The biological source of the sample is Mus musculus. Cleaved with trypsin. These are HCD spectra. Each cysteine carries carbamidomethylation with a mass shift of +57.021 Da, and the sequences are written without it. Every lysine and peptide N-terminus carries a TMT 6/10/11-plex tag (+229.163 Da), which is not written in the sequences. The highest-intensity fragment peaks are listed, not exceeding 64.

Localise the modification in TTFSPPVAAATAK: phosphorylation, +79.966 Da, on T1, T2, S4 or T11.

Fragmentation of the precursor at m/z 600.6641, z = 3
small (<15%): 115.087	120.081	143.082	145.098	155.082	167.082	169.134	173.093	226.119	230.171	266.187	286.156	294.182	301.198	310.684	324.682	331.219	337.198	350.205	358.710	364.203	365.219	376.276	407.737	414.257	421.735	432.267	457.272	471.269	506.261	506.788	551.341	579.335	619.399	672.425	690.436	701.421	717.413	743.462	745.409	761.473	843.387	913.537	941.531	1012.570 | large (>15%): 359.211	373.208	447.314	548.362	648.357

It is on S4, making the peptide TTFS(ph)PPVAAATAK. There is a fit between b2 at 432.267 and b3 at 579.335 and S4, and none between b2 at 432.267 and b3 at 579.335 and T2. Evidence: b1 at 331.219, b2 at 432.267 and b3 at 579.335. Fits S4. Does not fit T1. y3 at 548.362, y4 at 619.399 and y6 at 761.473 can be matched with the modification on S4, but not with it on T11.

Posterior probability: 99%
Peaks accounted for:
  376.276 y1
  447.314 y2
  548.362 y3
  619.399 y4
  690.436 y5
  761.473 y6
  331.219 b1
  432.267 b2
  579.335 b3
  843.387 b5
  301.198 y4-H2O++
  672.425 y5-H2O
  743.462 y6-H2O
  414.257 b2-H2O
  648.357 b4-H3PO4
  745.409 b5-H3PO4
  941.531 b7-H3PO4
  1012.570 b8-H3PO4
  551.341 a3
  294.182 int(PPV)
  365.219 int(PPVA)
  120.081 immonium F
  230.171 whole tag